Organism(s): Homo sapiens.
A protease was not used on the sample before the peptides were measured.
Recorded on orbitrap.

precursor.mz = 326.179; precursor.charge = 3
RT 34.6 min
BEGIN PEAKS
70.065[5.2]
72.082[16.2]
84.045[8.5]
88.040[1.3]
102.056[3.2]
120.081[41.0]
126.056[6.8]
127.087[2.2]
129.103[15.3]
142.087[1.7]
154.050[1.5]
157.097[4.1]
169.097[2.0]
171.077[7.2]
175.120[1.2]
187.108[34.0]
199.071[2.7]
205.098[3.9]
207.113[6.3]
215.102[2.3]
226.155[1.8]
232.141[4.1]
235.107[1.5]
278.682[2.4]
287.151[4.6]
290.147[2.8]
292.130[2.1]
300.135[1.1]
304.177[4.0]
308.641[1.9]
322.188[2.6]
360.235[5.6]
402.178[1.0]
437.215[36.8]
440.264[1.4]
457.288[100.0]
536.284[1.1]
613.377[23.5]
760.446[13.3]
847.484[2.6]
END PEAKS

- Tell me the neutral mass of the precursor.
  The expression (m/z − 1.00728) × 3 evaluates to 975.515 Da.

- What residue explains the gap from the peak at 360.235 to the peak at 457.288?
  They sit 97.053 apart, and that matches proline (P) (residue mass 97.053).

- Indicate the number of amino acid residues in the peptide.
  It contains 9 residues.

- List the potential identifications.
  ESFGVPKGR, confident, 99%

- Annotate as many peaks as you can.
  175.12 -> y_1; 232.14 -> y_2; 360.24 -> y_3; 457.29 -> y_4; 278.68 -> y_5(2+); 613.38 -> y_6; 760.45 -> y_7; 847.48 -> y_8; 440.26 -> y_4-NH3; 199.07 -> b_2-H2O; 102.06 -> a_1; 129.10 -> int. GV-CO; 157.10 -> int. GV; 205.10 -> int. FG; 207.11 -> int. SF-CO; 226.16 -> int. PK; 235.11 -> int. SF; 292.13 -> int. SFG; 70.07 -> immonium P; 72.08 -> immonium V; 84.05 -> immonium E-H2O; 120.08 -> immonium F

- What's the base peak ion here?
  What appears at m/z 457.288 is y_4, namely the last 4 residues (PKGR), charge 1+.

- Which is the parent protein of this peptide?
  Diacylglycerol kinase delta (DGKD, Q16760), residues 667 to 675.